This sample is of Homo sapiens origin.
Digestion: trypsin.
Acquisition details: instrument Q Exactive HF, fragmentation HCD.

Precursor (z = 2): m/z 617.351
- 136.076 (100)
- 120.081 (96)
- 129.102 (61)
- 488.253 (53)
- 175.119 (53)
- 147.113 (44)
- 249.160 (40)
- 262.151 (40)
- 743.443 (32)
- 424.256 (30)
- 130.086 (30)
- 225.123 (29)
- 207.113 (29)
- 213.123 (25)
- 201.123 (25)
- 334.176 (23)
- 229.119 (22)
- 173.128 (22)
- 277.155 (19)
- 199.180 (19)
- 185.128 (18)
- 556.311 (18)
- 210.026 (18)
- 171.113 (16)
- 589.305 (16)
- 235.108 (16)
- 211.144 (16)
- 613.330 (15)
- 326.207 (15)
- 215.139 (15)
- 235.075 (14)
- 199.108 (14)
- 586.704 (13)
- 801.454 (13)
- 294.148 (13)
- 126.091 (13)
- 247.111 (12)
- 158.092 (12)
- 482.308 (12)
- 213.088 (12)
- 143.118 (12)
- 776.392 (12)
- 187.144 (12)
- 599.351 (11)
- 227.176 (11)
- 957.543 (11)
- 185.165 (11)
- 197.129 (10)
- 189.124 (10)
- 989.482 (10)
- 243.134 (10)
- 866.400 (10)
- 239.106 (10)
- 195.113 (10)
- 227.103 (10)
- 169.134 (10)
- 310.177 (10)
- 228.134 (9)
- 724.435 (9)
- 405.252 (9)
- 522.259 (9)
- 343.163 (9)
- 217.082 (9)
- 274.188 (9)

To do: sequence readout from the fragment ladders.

The precursor's neutral mass is 1232.687 Da, given m/z 617.351 and charge 2+.

y fragments, read from the C-terminus, starting with one water and one proton (19.018):
y1 147.113: +128.095 = K
y2 294.148: +147.035 = M(+15.99)
y4 488.253: +194.105 = maybe P + P
y5 589.305: +101.052 = T
y7 801.454: +212.149 = a gap that may be L/I + V (this step gives no order)
y? 957.543: +156.089 = a gap that may be R, or G + V (this step gives no order)
Spacing between the final y ion and MH+: 276.15 = a gap that may be L/I + Y (this step gives no order)

In the b series, reading runs from the N-terminus and begins at a proton (1.007):
b2 277.155: +276.148 = a gap that may be L/I + Y (this step gives no order)
b3 334.176: +57.021 = G

b 334.176 plus y 801.454 differs from the neutral mass plus two protons by 99.07 = V

Combined: [276.148 Da]GV[212.149 Da]T[194.105 Da]M[+15.9949]K. These steps give only the mass of each gap.

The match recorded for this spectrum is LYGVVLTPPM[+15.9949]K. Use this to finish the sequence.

276.148 Da is LY, whose residues add up to 276.147.
212.149 Da is VL, whose residues add up to 212.152.
194.105 Da is PP, whose residues add up to 194.106.
The whole peptide comes to 1232.684 Da, against 1232.687 measured.

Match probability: 99%
Annotation: 136.08 immonium Y, 129.10 y1-H2O, 488.25 y4, 147.11 y1, 249.16 a2, 424.26 y4-CH4SO, 130.09 y1-NH3, 334.18 b3, 277.16 b2, 589.31 y5, 801.45 y7, 294.15 y2, 957.54 y9